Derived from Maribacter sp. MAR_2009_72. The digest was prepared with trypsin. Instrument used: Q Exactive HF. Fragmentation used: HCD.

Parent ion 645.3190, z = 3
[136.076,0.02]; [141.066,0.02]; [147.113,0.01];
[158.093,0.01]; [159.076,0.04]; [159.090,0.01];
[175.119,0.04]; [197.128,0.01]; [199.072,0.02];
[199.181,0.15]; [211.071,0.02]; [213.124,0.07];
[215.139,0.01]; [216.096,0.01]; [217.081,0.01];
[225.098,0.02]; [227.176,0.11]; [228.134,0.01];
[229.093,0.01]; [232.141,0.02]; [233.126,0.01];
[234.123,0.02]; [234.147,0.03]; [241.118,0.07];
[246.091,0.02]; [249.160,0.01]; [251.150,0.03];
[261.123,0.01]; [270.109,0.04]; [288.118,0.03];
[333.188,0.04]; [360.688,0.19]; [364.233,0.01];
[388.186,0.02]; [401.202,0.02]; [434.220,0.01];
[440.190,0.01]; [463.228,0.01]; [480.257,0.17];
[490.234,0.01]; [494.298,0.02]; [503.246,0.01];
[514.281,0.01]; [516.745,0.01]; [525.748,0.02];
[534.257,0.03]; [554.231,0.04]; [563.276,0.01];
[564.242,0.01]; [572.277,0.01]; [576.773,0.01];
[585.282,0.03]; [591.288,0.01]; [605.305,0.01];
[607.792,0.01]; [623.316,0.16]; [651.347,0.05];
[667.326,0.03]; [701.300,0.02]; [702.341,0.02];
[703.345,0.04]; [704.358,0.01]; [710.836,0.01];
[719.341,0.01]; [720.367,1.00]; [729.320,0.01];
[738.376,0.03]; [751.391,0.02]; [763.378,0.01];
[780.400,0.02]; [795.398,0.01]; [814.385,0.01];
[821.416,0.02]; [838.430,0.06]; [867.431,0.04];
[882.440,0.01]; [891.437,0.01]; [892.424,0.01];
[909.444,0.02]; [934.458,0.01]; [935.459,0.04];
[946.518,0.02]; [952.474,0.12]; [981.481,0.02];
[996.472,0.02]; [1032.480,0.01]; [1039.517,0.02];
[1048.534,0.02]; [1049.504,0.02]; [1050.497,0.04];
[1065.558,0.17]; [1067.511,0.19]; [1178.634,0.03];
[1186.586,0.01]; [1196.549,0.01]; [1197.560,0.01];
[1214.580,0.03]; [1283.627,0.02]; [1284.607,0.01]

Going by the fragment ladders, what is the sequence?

Precursor record: m/z 645.3190 | charge 3+ | neutral mass 1932.935 Da.

y series, C-terminal residue first, counted from water plus a proton (19.018):
y1 175.119: +156.101 = R
y2 232.141: +57.022 = G
y3 333.188: +101.047 = T
y4 480.257: +147.069 = F
y5 623.316: +143.059 = E(+14.02)
y6 720.367: +97.051 = P
y7 867.431: +147.064 = F
y8 981.481: +114.050 = N
What remains between the final y ion and the whole peptide (MH+)? 952.46 = a stretch that the mass alone does not identify

b series (read from the N-terminus; start 1.007, a proton):
b2 159.076: +158.069 = a gap (could be A + S, or G + T, in either order)
b3 288.118: +129.042 = E
b4 401.202: +113.084 = L/I
b5 514.281: +113.079 = L/I
b6 651.347: +137.066 = H
b7 738.376: +87.029 = S
b 1067.511: +329.135 = a stretch that the mass alone does not identify
b 1214.580: +147.069 = F

b 738.376 plus y 981.481 differs from the neutral mass plus two protons by 215.09 = a gap (could be N + T, or Q + S, in either order)

Combined: <158.069>ELLHS<215.09>NFPE[Methyl]FTGR. These steps give only the mass of each gap. I and L are not distinguished.

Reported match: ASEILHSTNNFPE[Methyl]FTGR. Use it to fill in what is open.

AS accounts for the 158.069 gap (calc. 158.069).
TN accounts for the 215.09 gap (calc. 215.091).
Its calculated mass is 1932.933 Da, and the precursor gives 1932.935.

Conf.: high
Fragment ions: b2-H2O (141.07) | y1-NH3 (158.09) | b2 (159.08) | y1 (175.12) | internal-SE-H2O (199.07) | internal-IL-CO (199.18) | internal-PE[Methyl]-CO (213.12) | internal-TN (216.10) | internal-SE (217.08) | internal-HS (225.10) | internal-IL (227.18) | internal-NN (229.09) | y2 (232.14) | internal-PE[Methyl] (241.12) | internal-LH (251.15) | b3-H2O (270.11) | b3 (288.12) | y3 (333.19) | y6++ (360.69) | internal-ILH (364.23) | internal-FPE[Methyl] (388.19) | b4 (401.20) | y7++ (434.22) | internal-HSTN (440.19) | y4-NH3 (463.23) | y4 (480.26) | b5 (514.28) | b10-NH3++ (525.75) | b10++ (534.26) | y5-H2O (605.31) | b11++ (607.79) | y5 (623.32) | b6 (651.35) | y6-NH3 (703.35) | y12++ (710.84) | b13-NH3++ (719.34) | y6 (720.37) | b7 (738.38) | b8-H2O (821.42) | y7 (867.43) | b9-H2O (935.46) | y8 (981.48) | a10 (1039.52) | b10-H2O (1049.50) | b10-NH3 (1050.50) | b10 (1067.51) | a11 (1186.59) | b11-NH3 (1197.56) | b11 (1214.58)